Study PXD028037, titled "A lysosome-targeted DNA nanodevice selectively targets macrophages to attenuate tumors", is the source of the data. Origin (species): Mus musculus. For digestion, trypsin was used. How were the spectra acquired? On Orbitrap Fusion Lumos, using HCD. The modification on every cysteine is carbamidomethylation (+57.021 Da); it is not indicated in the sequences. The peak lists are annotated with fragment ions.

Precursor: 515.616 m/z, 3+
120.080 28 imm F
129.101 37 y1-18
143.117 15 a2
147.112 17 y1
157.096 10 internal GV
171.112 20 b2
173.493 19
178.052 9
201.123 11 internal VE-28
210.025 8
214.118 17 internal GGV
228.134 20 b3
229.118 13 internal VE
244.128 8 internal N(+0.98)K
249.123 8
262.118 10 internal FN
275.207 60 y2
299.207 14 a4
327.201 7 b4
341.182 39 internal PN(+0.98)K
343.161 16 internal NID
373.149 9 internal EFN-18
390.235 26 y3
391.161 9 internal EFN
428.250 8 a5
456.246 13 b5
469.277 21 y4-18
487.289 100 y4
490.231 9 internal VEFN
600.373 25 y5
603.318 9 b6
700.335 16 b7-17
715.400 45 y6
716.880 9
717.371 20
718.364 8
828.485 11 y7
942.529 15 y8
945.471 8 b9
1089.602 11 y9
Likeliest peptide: LGGVEFNIDLPN(+0.98)KK
Reliability: likely, 70%
Alternative assignments: another sequence or form, long shot, 30%
Neutral mass: 1543.826 Da